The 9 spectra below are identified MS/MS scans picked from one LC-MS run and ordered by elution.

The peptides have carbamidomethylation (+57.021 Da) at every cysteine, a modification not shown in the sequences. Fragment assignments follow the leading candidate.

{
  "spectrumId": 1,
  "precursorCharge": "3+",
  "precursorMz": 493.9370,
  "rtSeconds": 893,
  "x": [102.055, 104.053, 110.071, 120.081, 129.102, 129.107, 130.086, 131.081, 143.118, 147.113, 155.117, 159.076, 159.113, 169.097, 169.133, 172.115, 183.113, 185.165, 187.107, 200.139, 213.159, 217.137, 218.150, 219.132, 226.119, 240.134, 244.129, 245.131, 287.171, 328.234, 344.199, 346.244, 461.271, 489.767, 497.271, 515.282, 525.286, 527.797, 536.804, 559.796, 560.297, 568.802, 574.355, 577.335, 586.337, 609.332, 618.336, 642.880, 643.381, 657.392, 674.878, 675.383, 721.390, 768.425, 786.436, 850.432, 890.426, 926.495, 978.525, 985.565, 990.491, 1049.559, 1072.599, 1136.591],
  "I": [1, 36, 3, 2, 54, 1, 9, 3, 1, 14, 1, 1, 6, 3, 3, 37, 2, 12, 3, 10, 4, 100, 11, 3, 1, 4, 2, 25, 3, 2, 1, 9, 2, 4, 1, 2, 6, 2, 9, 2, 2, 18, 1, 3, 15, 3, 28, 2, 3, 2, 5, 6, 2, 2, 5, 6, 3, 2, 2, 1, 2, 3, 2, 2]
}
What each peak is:
- y1, 147.113
- y2, 218.150
- y3, 346.244
- y4, 461.271
- y5, 574.355
- y6, 721.390
- y7, 850.432
- y8, 978.525
- y8++, 489.767
- y9, 1049.559
- y9++, 525.286
- y10, 1136.591
- y10++, 568.802
- y11++, 618.336
- y12++, 674.878
- b2, 245.131
- b3, 344.199
- y1-H2O, 129.102
- y1-NH3, 130.086
- y2-H2O, 200.139
- y3-H2O, 328.234
- y6-CH4SO, 657.392
- y7-CH4SO, 786.436
- y9-CH4SO, 985.565
- y10-CH4SO, 1072.599
- y10-CH4SO++, 536.804
- y10-H2O++, 559.796
- y11-CH4SO++, 586.337
- y11-H2O++, 609.332
- y12-CH4SO++, 642.880
- a2, 217.137
- int. SA-CO, 131.081
- int. SA, 159.076
- int. VS-CO, 159.113
- int. VS-H2O, 169.097
- int. LV-CO, 185.165
- int. VS, 187.107
- int. LV, 213.159
- int. DK, 244.129
- int. SAK, 287.171
- imm E, 102.055
- imm M, 104.053
- y10-H2O++ M+1, 560.297
- y12-CH4SO++ M+1, 643.381
- y12++ M+1, 675.383
Putative IDs:
1. MLVSAKEM(+15.99)LDKAK, 99%
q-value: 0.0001
Species: Roseburia intestinalis
Residues whose order the peaks leave open: none

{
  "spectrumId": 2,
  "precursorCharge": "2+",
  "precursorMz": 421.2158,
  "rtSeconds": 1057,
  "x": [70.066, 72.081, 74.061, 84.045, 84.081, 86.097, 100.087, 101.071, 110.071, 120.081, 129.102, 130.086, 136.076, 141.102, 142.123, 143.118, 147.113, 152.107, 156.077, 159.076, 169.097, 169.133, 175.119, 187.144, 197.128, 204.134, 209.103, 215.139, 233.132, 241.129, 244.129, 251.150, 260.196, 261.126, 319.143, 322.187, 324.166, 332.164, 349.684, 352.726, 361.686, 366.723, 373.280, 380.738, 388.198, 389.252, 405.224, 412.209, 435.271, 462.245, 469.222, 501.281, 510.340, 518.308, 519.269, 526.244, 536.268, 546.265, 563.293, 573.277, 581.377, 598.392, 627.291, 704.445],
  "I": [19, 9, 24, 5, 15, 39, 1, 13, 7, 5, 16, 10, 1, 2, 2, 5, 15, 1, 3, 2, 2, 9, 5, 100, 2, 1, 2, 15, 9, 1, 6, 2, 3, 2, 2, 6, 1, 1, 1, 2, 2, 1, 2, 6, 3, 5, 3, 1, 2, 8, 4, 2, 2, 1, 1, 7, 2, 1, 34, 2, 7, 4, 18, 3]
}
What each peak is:
- y1, 175.119
- y3, 469.222
- y4, 526.244
- y5, 627.291
- b2, 215.139
- y3-CH4SO, 405.224
- y4-CH4SO, 462.245
- y5-CH4SO, 563.293
- y6-H2O++, 361.686
- b2-H2O, 197.128
- a1, 74.061
- a2, 187.144
- precursor-H2O++, 412.209
- int. TG, 159.076
- imm L/I, 86.097
- imm F, 120.081
Putative IDs:
1. TLTGFM(+15.99)R, 99%
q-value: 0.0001
Species: Roseburia intestinalis
Residues whose order the peaks leave open: T1-L2, F5-M6
Likely also present: M(+15.99)LAHLLK/2 at m/z 421.25, with y1 147.113, y2 260.196, b2 261.126, b3 332.164, y3 373.280, y4 510.340, y5 581.377

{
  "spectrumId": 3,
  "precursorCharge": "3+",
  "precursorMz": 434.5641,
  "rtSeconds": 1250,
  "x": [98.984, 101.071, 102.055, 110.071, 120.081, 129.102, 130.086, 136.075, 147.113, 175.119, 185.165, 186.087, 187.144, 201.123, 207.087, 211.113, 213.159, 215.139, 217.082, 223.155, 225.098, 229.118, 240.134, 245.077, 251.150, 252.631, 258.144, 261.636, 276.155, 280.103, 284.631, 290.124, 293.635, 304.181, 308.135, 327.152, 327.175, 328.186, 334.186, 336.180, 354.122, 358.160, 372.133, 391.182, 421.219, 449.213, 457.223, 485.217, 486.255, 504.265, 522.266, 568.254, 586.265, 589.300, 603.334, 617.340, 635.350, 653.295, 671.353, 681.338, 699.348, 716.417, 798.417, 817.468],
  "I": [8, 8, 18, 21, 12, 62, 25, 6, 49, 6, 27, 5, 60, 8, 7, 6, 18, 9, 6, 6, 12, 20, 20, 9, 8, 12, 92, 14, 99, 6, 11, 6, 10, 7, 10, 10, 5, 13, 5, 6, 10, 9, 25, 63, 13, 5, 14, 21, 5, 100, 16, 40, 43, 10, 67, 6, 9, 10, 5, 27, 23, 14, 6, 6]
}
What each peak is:
- y1, 147.113
- y2, 276.155
- y3, 391.182
- y4, 504.265
- y5, 603.334
- y6, 716.417
- y7, 817.468
- b3, 372.133
- b4, 485.217
- b5, 586.265
- b5++, 293.635
- b6, 699.348
- b7, 798.417
- y1-H2O, 129.102
- y1-NH3, 130.086
- y2-H2O, 258.144
- y4-H2O, 486.255
- b3-CH4SO, 308.135
- b3-H2O, 354.122
- b4-CH4SO, 421.219
- b5-CH4SO, 522.266
- b5-H2O, 568.254
- b5-H2O++, 284.631
- b6-CH4SO, 635.350
- b6-H2O, 681.338
- a4, 457.223
- a6, 671.353
- int. IV-CO, 185.165
- int. IT-CO, 187.144
- int. LD-CO, 201.123
- int. SH-H2O, 207.087
- int. IV, 213.159
- int. IT, 215.139
- int. DE-CO, 217.082
- int. HI-CO, 223.155
- int. SH, 225.098
- int. LD, 229.118
- int. DE, 245.077
- int. HI, 251.150
- int. VLD, 328.186
- int. LDE, 358.160
- imm E, 102.055
- imm H, 110.071
Putative IDs:
1. M(+15.99)SHITIVLDEK, 99%
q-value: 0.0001
Species: Roseburia intestinalis
Residues whose order the peaks leave open: M1-H3

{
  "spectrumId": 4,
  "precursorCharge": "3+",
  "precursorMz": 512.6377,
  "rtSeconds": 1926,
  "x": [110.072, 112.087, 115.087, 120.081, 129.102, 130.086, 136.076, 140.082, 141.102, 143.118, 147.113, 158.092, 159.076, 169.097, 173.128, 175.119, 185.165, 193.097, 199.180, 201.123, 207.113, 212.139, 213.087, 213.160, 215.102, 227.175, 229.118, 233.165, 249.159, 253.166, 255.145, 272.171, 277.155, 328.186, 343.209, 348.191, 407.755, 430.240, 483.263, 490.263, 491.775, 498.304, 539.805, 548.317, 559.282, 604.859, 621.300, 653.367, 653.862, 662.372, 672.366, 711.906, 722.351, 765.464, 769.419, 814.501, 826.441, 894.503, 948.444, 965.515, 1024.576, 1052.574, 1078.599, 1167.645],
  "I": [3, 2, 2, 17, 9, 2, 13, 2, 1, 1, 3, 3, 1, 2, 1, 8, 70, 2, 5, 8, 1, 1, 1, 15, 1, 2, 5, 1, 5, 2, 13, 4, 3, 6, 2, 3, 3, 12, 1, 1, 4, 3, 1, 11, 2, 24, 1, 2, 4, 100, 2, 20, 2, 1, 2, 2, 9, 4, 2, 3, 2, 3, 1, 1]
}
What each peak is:
- y1, 175.119
- y2, 272.171
- y3, 343.209
- y4, 430.240
- y5, 559.282
- y6, 672.366
- y7, 769.419
- y8, 826.441
- y9++, 491.775
- y10++, 548.317
- y11++, 604.859
- y12++, 662.372
- y13++, 711.906
- b2, 213.160
- b3, 328.186
- y1-NH3, 158.092
- y2-NH3, 255.145
- y4-NH3++, 207.113
- y9-NH3, 965.515
- y9-NH3++, 483.263
- y10-NH3, 1078.599
- y10-NH3++, 539.805
- y12-H2O++, 653.367
- y12-NH3++, 653.862
- a2, 185.165
- int. AP-CO, 141.102
- int. SA, 159.076
- int. AP, 169.097
- int. II-CO, 199.180
- int. DI-CO, 201.123
- int. VD, 215.102
- int. II, 227.175
- int. DI, 229.118
- int. DIIR, 498.304
- imm R-NH3, 112.087
Putative IDs:
1. LVDIIRGPLESAPR, 99%
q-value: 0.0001
Species: Roseburia intestinalis
Residues whose order the peaks leave open: none

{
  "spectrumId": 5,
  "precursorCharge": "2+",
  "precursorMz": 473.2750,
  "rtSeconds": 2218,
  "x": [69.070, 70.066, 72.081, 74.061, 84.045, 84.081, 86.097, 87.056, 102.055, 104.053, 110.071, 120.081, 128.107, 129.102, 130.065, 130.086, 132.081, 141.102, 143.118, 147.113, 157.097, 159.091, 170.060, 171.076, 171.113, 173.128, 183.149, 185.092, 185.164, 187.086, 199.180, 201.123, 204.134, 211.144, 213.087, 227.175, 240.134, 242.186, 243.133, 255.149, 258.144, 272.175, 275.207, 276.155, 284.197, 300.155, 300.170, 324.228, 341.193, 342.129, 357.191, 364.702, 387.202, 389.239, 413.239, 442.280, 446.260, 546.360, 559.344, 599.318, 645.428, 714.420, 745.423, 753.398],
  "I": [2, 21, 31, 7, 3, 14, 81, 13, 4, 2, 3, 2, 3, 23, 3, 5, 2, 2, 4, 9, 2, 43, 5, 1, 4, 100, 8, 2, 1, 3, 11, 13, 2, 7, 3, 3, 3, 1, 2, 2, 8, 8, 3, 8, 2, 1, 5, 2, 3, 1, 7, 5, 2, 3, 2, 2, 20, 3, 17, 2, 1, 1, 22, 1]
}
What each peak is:
- y1, 147.113
- y2, 276.155
- y3, 389.239
- y4, 446.260
- y5, 559.344
- y6, 745.423
- b2, 201.123
- b3, 387.202
- y1-H2O, 129.102
- y1-NH3, 130.086
- y2-H2O, 258.144
- y6-NH3++, 364.702
- a2, 173.128
- int. LG-CO, 143.118
- int. LG, 171.113
- int. LE, 243.133
- int. LW-CO, 272.175
- int. LGL, 284.197
- int. GLE, 300.155
- int. LW, 300.170
- int. WLG, 357.191
- int. LGLE, 413.239
- imm E-H2O, 84.045
- imm K-NH3, 84.081
- imm L/I, 86.097
- imm E, 102.055
- imm W, 159.091
Putative IDs:
1. SLWLGLEK, 99%
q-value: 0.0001
Residues whose order the peaks leave open: S1-L2

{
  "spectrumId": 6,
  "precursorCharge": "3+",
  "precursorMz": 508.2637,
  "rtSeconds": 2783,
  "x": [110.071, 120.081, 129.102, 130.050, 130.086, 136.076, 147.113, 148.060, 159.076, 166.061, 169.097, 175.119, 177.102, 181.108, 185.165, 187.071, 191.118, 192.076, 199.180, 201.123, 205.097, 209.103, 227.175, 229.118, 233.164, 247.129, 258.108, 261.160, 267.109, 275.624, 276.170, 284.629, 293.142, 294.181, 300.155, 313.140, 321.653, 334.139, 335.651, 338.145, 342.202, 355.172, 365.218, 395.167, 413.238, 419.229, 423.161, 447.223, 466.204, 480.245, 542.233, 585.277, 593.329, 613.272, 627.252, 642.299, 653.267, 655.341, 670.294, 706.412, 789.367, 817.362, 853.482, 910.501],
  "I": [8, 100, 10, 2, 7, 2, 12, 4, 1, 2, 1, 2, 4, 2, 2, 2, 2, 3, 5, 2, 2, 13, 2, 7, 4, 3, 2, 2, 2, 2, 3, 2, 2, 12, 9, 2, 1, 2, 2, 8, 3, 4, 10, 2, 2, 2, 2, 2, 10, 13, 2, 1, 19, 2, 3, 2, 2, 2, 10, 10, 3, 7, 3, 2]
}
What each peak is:
- y1, 147.113
- y2, 294.181
- y3, 365.218
- y4, 480.245
- y5, 593.329
- y6, 706.412
- y7, 853.482
- y8, 910.501
- b2, 209.103
- b3, 338.145
- b4, 466.204
- b5, 613.272
- b6, 670.294
- b6++, 335.651
- b7, 817.362
- y1-H2O, 129.102
- y1-NH3, 130.086
- y2-H2O, 276.170
- b6-NH3, 653.267
- a2, 181.108
- a5, 585.277
- a6, 642.299
- a7, 789.367
- int. DA-CO, 159.076
- int. FG-CO, 177.102
- int. DA, 187.071
- int. LL-CO, 199.180
- int. LD-CO, 201.123
- int. FG, 205.097
- int. LL, 227.175
- int. LD, 229.118
- int. FL-CO, 233.164
- int. EQ, 258.108
- int. FL, 261.160
- int. HE, 267.109
- int. LDA, 300.155
- int. DAF, 334.139
- int. LLD, 342.202
- int. HEQ, 395.167
- int. LLDA, 413.238
- int. LDAF, 447.223
- int. HEQF, 542.233
- imm H, 110.071
- imm F, 120.081
Putative IDs:
1. AHEQFGFLLDAFK, 99%
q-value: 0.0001
Species: Roseburia intestinalis
Residues whose order the peaks leave open: A1-H2

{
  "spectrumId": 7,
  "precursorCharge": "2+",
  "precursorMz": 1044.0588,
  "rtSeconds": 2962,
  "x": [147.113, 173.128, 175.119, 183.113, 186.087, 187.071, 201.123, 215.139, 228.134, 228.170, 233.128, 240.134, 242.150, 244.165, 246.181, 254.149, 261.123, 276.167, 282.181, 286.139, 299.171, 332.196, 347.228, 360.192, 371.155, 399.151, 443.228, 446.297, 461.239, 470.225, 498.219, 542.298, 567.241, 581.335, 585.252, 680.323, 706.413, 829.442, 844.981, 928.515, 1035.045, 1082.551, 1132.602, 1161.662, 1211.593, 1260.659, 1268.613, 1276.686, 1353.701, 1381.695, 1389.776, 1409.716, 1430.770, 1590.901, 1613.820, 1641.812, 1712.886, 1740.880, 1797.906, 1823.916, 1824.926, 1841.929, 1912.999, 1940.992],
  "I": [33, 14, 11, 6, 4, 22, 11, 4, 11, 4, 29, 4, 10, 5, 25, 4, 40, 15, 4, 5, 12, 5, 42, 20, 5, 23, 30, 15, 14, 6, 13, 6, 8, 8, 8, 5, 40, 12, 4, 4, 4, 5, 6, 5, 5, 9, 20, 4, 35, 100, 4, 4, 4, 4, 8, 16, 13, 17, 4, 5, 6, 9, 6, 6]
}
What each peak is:
- y1, 147.113
- y2, 246.181
- y3, 347.228
- y4, 446.297
- y6, 706.413
- y10, 1161.662
- y10++, 581.335
- y11, 1276.686
- y12, 1389.776
- y15++, 844.981
- b4, 399.151
- b5, 498.219
- b6, 585.252
- b10, 1082.551
- b11, 1211.593
- b12, 1268.613
- b13, 1381.695
- b15, 1641.812
- b16, 1740.880
- b17, 1841.929
- b18, 1940.992
- y2-H2O, 228.170
- b6-H2O, 567.241
- b7-H2O, 680.323
- b17-H2O, 1823.916
- a4, 371.155
- a5, 470.225
- a13, 1353.701
- a15, 1613.820
- a16, 1712.886
- a18, 1912.999
- precursor-H2O++, 1035.045
- int. SL-CO, 173.128
- int. SL-H2O, 183.113
- int. GE, 187.071
- int. SL, 201.123
- int. PY-CO, 233.128
- int. PY, 261.123
- int. GEV, 286.139
- int. PYV, 360.192
- int. PYVT, 461.239
- b17-H2O M+1, 1824.926
Putative IDs:
1. (-17.03)-QTGEVSLLDREGIPYVTVK, 99%
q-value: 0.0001
Residues whose order the peaks leave open: Q1-E4, P14-Y15

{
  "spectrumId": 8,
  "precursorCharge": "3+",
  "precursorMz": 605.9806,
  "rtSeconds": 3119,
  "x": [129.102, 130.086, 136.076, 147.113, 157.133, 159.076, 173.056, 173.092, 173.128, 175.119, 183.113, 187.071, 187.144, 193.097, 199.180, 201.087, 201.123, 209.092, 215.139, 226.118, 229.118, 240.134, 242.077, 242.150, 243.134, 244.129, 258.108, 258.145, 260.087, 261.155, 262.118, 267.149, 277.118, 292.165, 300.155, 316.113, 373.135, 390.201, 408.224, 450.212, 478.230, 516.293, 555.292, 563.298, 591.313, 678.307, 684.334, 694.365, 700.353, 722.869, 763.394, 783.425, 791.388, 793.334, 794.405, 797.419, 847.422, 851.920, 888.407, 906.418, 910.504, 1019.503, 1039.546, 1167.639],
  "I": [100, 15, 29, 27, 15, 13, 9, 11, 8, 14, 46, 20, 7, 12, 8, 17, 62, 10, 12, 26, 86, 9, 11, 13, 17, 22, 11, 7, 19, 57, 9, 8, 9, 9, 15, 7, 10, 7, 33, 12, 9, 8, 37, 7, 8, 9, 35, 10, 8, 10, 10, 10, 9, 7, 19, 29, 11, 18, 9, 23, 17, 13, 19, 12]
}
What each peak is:
- y1, 147.113
- y2, 261.155
- y3, 408.224
- y4, 555.292
- y5, 684.334
- y6, 797.419
- y7, 910.504
- y8, 1039.546
- y9, 1167.639
- y11++, 694.365
- y13++, 794.405
- y14++, 851.920
- b2, 229.118
- b3, 300.155
- b8, 906.418
- b9, 1019.503
- y1-H2O, 129.102
- y1-NH3, 130.086
- y2-NH3, 244.129
- b8-H2O, 888.407
- a2, 201.123
- int. DA-CO, 159.076
- int. AE-CO, 173.092
- int. DA, 187.071
- int. AE, 201.087
- int. EI-CO, 215.139
- int. KE-H2O, 240.134
- int. EI, 243.134
- int. AEG, 258.108
- int. KE, 258.145
- int. FN, 262.118
- int. EF, 277.118
- int. YK, 292.165
- int. DAE, 316.113
- int. DAEG, 373.135
- int. IEF, 390.201
- int. EGYK, 478.230
- imm Y, 136.076
Putative IDs:
1. LDAEGYKEIIEFFNK, 99%
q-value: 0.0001
Species: Roseburia intestinalis
Residues whose order the peaks leave open: G5-Y6
Likely also present: DGSIGAIADGIFHIGM(+15.99)AR/3 at m/z 606.31, with b2 173.056, y1 175.119, b3 260.087, y4 450.212, y5 563.298, y6 700.353, y7 847.422

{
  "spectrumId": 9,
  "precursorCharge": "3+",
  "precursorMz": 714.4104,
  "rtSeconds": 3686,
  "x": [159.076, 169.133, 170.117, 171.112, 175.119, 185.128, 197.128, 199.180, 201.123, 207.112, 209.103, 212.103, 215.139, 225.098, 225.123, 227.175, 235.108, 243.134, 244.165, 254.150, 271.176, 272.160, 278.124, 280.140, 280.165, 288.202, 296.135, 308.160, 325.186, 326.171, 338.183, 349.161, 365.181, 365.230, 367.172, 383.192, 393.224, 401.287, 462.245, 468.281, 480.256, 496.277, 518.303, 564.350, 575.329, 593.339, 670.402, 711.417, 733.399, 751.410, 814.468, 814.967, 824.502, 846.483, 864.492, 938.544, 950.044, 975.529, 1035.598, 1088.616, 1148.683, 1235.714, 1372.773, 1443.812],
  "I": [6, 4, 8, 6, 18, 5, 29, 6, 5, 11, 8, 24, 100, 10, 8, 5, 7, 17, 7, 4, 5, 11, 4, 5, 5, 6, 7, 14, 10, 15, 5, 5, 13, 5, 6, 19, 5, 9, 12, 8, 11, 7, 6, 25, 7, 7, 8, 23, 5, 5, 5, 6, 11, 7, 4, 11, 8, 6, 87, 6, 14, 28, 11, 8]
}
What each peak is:
- y1, 175.119
- y2, 288.202
- y3, 401.287
- y4, 564.350
- y5, 711.417
- y6, 824.502
- y7, 938.544
- y8, 1035.598
- y8++, 518.303
- y9, 1148.683
- y10, 1235.714
- y11, 1372.773
- y12, 1443.812
- y14++, 814.468
- y17++, 950.044
- b2, 243.134
- y2-NH3, 271.176
- b2-H2O, 225.123
- b3-H2O, 326.171
- b4-H2O, 383.192
- b5-H2O, 496.277
- b10-H2O, 975.529
- b11-H2O, 1088.616
- b12-H2O++, 593.339
- a2, 215.139
- int. TG, 159.076
- int. GI, 171.112
- int. LA, 185.128
- int. IL-CO, 199.180
- int. SI, 201.123
- int. AH, 209.103
- int. PN, 212.103
- int. HS, 225.098
- int. IL, 227.175
- int. ITG-H2O, 254.150
- int. ITG, 272.160
- int. AHS-H2O, 278.124
- int. AAH, 280.140
- int. AHS, 296.135
- int. IPN, 325.186
- int. HSI, 338.183
- int. AAHS, 367.172
- int. LAAH, 393.224
- y14++ M+1, 814.967
Putative IDs:
1. EITGILAAHSIPNLFYILR, 99%
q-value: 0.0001
Species: Roseburia intestinalis
Residues whose order the peaks leave open: E1-I2, T3-I5, L6-A7

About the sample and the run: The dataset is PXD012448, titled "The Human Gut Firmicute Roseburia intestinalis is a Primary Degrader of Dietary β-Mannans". The sample originates from Roseburia intestinalis L1-82. Sample conditions: strain: L1-82; genome: PRJNA30005; medium: YCFA with 0.5% glucose; time: mid-exponential phase. Proteolysis: trypsin. Setup: Q Exactive, HCD.